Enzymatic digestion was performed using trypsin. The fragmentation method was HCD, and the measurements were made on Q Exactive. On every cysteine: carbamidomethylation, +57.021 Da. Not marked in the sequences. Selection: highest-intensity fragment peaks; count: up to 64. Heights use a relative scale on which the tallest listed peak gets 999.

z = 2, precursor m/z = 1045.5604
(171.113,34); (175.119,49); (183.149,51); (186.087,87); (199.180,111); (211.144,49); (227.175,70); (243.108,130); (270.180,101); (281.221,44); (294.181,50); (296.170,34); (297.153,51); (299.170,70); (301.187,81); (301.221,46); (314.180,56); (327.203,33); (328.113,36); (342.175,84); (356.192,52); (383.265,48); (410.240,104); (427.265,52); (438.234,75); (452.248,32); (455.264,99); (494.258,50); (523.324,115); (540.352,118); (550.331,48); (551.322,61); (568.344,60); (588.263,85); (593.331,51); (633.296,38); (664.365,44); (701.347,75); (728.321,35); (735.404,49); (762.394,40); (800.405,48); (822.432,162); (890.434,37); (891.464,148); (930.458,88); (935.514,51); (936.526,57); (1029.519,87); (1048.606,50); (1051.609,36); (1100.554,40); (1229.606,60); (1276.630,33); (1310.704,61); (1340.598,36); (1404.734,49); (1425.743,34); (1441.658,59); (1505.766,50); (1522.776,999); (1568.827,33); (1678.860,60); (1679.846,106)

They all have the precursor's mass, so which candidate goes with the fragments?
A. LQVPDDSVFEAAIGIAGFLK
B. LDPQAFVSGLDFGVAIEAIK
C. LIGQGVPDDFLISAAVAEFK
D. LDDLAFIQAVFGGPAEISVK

Select C (LIGQGVPDDFLISAAVAEFK). Compare the matched b and y ions: 0 for A, 0 for B, 14 for C and 0 for D.

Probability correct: 99%
Peak assignments:
294.181 → y2
494.258 → y4
593.331 → y5
664.365 → y6
735.404 → y7
822.432 → y8
935.514 → y9
1048.606 → y10
1310.704 → y12
1425.743 → y13
1522.776 → y14
1678.860 → y16
227.175 → b2
568.344 → b6
1505.766 → y14-17
452.248 → b5-17
550.331 → b6-18
551.322 → b6-17
199.180 → a2
540.352 → a6
171.113 → int. IG
186.087 → int. GQ
243.108 → int. GQG
299.170 → int. IGQ
328.113 → int. PDD
342.175 → int. GQGV
356.192 → int. IGQG
588.263 → int. PDDFL
701.347 → int. PDDFLI